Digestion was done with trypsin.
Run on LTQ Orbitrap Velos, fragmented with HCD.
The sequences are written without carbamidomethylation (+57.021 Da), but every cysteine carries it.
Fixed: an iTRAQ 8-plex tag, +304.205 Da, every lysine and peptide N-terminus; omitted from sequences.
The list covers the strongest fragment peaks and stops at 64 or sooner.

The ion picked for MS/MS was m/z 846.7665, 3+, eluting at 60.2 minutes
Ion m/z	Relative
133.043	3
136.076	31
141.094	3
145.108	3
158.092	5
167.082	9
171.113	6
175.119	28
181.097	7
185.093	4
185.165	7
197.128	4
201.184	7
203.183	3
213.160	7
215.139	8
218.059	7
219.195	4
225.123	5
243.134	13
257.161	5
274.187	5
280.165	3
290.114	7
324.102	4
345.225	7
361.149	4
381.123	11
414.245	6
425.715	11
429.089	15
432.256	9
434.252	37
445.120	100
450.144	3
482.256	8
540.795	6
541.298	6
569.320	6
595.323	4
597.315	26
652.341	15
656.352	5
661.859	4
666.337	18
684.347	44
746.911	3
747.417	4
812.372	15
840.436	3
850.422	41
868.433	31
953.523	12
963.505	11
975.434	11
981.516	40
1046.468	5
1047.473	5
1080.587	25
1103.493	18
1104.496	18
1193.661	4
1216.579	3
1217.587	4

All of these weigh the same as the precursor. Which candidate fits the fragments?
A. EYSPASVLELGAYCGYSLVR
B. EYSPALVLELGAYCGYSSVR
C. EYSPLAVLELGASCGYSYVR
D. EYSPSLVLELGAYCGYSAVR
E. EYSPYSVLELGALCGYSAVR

D fits best. Per candidate, the matched b and y ions number 5 for A, 5 for B, 5 for C, 18 for D and 10 for E.

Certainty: almost certain
Fragment matches: 133.043 (immonium C(cam)) | 136.076 (immonium Y) | 158.092 (y1-NH3) | 167.082 (internal SP-H2O) | 171.113 (internal LG) | 175.119 (y1) | 185.093 (internal SP) | 185.165 (internal LV-CO) | 213.160 (internal LV) | 215.139 (internal LE-CO) | 218.059 (internal CG) | 225.123 (internal LE-H2O) | 243.134 (internal LE) | 257.161 (y2-NH3) | 274.187 (y2) | 324.102 (internal YC) | 345.225 (y3) | 381.123 (internal YCG) | 414.245 (y4-H2O) | 432.256 (y4) | 434.252 (b1) | 569.320 (a2) | 595.323 (y5) | 597.315 (b2) | 652.341 (y6) | 656.352 (a3) | 666.337 (b3-H2O) | 684.347 (b3) | 812.372 (y7) | 840.436 (a5) | 850.422 (b5-H2O) | 868.433 (b5) | 953.523 (a6) | 963.505 (b6-H2O) | 975.434 (y8) | 981.516 (b6) | 1046.468 (y9) | 1047.473 (y9 isotope) | 1080.587 (b7) | 1103.493 (y10) | 1104.496 (y10 isotope) | 1193.661 (b8) | 1216.579 (y11) | 1217.587 (y11 isotope)